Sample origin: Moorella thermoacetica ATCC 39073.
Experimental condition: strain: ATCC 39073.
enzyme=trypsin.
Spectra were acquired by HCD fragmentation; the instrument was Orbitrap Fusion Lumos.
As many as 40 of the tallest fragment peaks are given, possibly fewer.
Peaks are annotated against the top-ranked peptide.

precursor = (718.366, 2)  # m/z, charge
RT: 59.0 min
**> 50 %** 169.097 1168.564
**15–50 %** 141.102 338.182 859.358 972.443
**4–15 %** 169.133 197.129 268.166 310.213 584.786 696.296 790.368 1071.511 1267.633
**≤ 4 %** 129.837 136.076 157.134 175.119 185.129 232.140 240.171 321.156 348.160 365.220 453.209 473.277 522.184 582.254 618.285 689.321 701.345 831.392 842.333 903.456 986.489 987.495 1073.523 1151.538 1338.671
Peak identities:
175.12: y1 +R
338.18: y2 +Y
453.21: y3 +D
582.25: y4 +E
696.30: y5 +N
859.36: y6 +Y
972.44: y7 +I
1071.51: y8 +V
1168.56: y9 +P
584.79: y9²⁺
1267.63: y10 +V
1338.67: y11 +A
169.10: b2 +PA
268.17: b3 +V
365.22: b4 +P
321.16: y2-NH3
842.33: y6-NH3
1151.54: y9-NH3
141.10: a2
240.17: a3
169.13: internal-VP-CO
197.13: internal-VP
310.21: internal-PVI
473.28: internal-PVIY
522.18: internal-YNED
136.08: immonium Y
Top candidate: PAVPVIYNEDYR (confidence 99%)
Modifications: none
Monoisotopic mass: 1434.7143 Da
Share of listed intensity explained: 90%
Bonds covered: 11 of 11
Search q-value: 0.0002
Neutral mass: 1434.717 Da